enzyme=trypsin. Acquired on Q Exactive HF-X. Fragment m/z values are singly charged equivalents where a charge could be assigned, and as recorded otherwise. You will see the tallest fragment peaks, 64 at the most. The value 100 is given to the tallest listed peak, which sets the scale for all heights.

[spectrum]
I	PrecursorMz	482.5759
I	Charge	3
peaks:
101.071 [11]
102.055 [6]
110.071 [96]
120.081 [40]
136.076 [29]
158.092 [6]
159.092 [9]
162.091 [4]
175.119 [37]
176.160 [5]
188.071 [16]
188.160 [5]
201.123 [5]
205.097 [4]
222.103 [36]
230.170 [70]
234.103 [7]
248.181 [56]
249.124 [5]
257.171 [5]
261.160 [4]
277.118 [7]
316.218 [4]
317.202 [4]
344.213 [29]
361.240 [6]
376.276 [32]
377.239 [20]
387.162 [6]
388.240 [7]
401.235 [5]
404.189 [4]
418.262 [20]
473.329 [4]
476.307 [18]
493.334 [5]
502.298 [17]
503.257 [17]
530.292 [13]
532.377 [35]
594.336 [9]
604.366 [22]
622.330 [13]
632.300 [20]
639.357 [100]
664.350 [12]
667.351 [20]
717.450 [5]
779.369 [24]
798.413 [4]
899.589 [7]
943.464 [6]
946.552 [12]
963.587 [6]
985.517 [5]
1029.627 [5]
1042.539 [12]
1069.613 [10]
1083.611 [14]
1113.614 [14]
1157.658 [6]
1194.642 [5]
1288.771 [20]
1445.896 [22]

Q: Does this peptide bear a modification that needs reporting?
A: Yes, it bears a TMT 6/10/11-plex tag on the N-terminus.

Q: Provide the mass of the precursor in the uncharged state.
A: Neutral mass = 3 × (m/z − 1.00728) = 1444.706 Da.

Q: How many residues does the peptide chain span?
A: 9 amino acid residues.

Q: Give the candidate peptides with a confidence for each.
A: [+229.1629]-NWHFEVNDR (confidence 99%)

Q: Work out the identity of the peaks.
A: {"102.055": "E immonium", "110.071": "H immonium", "120.081": "F immonium", "158.092": "y1-NH3", "159.092": "W immonium", "175.119": "y1", "230.170": "tag ion", "249.124": "int(FE-CO)", "277.118": "int(FE)", "316.218": "a1", "344.213": "b1", "387.162": "y3-NH3", "404.189": "y3", "502.298": "a2", "503.257": "y4", "530.292": "b2", "632.300": "y5", "639.357": "a3", "667.351": "b3", "779.369": "y6", "943.464": "b5", "1042.539": "b6"}

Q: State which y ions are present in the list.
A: y1, y3, y4, y5 and y6.

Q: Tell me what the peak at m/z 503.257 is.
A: What appears at m/z 503.257 is y4, namely the last 4 residues (VNDR), charge 1+.

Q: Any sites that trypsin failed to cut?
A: No missed cleavages.